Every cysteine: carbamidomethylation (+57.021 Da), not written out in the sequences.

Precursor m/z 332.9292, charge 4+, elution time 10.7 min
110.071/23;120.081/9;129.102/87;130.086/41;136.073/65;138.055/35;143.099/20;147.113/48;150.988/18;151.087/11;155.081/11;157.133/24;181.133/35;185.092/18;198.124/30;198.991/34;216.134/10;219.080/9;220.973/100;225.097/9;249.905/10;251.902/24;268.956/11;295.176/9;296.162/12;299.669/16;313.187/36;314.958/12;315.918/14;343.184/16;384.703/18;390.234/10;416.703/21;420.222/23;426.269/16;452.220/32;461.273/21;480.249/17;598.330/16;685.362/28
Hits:
1. KSPLAM[Oxidation]SHASGVK | almost certain, 99%
Mods: oxidation on M6 | Formula: C56H97N17O18S | Calculated mass: 1327.6918 Da | Mass error: -3.1 ppm | Matched intensity: 51% | Bonds covered: 9 of 12 | Protein: Lysine-rich nucleolar protein 1 (KNOP1, Q1ED39) | Position in protein: 118-130 | Neutral mass: 1327.688 Da
Interpreted peaks: 110.071 immonium H; 129.102 y1-H2O; 130.086 y1-NH3; 147.113 y1; 198.124 b2-H2O; 216.134 b2; 295.176 b3-H2O; 296.162 b3-NH3; 299.669 y6++; 313.187 b3; 343.184 y7++; 384.703 y8-CH4SO++; 390.234 y4; 416.703 y8++; 420.222 y9-CH4SO++; 426.269 b4; 452.220 y9++; 461.273 y5; 598.330 y6; 685.362 y7

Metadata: The sample was prepared from Homo sapiens. Experimental condition: method: label-free. Digestion protease: trypsin. Fragmentation | HCD.